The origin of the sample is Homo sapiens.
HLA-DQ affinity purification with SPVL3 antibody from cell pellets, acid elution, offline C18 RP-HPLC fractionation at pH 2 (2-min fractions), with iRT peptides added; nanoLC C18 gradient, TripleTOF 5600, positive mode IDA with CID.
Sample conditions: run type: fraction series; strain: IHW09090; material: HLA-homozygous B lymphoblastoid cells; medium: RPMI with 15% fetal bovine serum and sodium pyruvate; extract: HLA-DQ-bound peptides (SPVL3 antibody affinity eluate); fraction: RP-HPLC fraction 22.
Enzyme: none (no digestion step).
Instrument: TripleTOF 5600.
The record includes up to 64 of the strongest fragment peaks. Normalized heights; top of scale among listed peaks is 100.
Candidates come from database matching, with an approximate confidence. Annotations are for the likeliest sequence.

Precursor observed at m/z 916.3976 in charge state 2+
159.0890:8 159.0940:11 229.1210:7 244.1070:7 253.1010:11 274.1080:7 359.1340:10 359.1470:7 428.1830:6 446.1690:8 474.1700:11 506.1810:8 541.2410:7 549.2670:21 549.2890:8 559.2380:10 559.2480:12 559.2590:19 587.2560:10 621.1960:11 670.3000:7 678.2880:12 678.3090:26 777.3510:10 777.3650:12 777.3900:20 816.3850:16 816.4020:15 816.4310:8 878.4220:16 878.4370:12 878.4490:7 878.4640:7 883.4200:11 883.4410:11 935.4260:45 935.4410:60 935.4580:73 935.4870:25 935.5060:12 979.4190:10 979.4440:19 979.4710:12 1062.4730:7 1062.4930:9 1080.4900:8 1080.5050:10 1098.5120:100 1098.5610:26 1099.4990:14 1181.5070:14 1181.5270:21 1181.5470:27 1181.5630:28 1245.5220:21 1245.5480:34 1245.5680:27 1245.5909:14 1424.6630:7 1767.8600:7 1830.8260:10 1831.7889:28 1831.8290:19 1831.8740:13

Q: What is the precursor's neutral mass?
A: 1830.781 Da [(m/z − 1.00728) × 2].

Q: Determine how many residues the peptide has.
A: Residues: 16.

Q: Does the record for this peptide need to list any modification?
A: Yes. Reportable: oxidation on M6.

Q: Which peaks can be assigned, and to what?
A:
m/z 159.0940: Imm-W
m/z 229.1210: b2
m/z 274.1080: y3-H2O
m/z 359.1340: internal-DGW
m/z 541.2410: y10-NH3 2+
m/z 549.2670: y5
m/z 587.2560: b5
m/z 678.3090: y6
m/z 777.3650: y7
m/z 878.4220: y8
m/z 935.4410: y9
m/z 1080.4900: y10-H2O
m/z 1098.5120: y10
m/z 1181.5470: y11-CH4SO
m/z 1245.5480: y11
m/z 1831.7889: prec

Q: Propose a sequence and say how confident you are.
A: IDDGWM(ox)YGTVERTGDT
Certainty: firm, 99%
Alternatives: -

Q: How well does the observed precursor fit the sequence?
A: Calc. m/z 916.3938, error +4.1 ppm.